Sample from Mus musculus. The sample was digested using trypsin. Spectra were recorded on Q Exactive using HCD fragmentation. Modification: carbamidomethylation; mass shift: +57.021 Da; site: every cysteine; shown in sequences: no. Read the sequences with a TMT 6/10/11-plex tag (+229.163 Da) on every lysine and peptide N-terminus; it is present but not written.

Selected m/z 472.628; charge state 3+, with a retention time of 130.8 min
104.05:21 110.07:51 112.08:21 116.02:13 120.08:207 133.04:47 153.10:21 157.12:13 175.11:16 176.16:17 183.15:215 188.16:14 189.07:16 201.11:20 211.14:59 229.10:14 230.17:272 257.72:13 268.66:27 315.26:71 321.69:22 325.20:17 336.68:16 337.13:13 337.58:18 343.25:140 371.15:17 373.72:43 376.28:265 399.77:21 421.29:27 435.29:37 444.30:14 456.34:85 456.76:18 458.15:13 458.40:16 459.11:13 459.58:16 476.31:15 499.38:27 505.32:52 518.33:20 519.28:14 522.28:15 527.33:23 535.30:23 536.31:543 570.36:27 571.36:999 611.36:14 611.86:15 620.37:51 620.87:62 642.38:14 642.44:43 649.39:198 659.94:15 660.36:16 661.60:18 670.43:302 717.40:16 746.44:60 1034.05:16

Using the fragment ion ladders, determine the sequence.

The neutral mass calculated from the precursor m/z 472.628 and charge 3+ is 1414.862 Da.

y series from the C-terminal end, starting value H2O + H+ (19.018):
y1 376.28: +357.26 = K(+229.16)
y2 536.31: +160.03 = C(+57.02)
y3 649.39: +113.08 = L/I
y4 746.44: +97.05 = P
From the final y ion to the full peptide (MH+): 669.43 = residues left unassigned

Take a proton (1.007) as the start and read the b series from the N-terminus:
b1 343.25: +342.24 = L/I with the terminal +229.16
b2 456.34: +113.09 = L/I
b3 571.36: +115.02 = D
b4 670.43: +99.07 = V

The matched sequence, ILDVPLCK, has a theoretical mass of 1414.862 Da. Telling L from I takes more than these masses.

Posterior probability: 0.99
Annotated peaks:
133.04: C(cam) immonium
183.15: internal-PL-CO
211.14: internal-PL
230.17: whole tag
268.66: y2++
315.26: a1
325.20: y3++
343.25: b1
373.72: y4++
376.28: y1
456.34: b2
519.28: y2-NH3
536.31: y2
571.36: b3
642.44: a4
649.39: y3
670.43: b4
746.44: y4